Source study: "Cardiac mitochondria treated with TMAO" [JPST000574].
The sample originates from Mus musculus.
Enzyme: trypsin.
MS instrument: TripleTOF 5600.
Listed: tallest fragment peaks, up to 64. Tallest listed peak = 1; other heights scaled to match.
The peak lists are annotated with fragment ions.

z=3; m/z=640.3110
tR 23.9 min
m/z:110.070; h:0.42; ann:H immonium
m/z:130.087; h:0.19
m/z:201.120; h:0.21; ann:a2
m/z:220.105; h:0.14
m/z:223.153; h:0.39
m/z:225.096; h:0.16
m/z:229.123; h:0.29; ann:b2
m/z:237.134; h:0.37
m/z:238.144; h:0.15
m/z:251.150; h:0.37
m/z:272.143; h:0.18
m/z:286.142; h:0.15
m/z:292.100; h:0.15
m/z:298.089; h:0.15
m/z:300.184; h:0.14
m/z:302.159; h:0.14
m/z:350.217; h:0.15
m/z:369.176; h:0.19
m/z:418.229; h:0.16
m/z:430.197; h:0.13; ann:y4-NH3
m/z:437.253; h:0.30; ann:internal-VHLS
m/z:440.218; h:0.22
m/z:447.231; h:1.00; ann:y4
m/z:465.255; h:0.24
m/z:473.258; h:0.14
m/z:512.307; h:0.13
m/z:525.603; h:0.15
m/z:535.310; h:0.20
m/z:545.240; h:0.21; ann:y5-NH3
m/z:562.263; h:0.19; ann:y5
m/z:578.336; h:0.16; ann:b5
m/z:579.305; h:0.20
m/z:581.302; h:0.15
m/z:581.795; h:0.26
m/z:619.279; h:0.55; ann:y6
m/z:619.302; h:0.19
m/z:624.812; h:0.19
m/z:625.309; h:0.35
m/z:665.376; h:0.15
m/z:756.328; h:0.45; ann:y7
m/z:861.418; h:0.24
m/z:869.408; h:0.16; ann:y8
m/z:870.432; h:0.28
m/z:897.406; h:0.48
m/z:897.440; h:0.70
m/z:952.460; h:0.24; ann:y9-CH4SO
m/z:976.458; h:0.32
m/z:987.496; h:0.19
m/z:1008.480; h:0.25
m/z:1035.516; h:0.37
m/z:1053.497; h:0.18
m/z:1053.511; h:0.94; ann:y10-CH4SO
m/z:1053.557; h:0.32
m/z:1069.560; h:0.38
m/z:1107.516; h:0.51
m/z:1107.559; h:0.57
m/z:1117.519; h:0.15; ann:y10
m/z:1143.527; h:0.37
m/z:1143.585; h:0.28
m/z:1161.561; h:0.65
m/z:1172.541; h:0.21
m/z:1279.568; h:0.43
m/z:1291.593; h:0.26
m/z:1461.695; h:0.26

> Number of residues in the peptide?
17 residues.

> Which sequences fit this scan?
DLVHLSHTM(+15.99)LHGDGTNR (0.99)

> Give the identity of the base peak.
The ion y4 accounts for m/z 447.231: the last 4 residues (GTNR), charge 1+.

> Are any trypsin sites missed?
The peptide contains none.

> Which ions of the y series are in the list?
y4, y5, y6, y7, y8 and y10.

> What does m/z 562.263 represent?
That peak, m/z 562.263, is y5: the last 5 residues (DGTNR), charge 1+.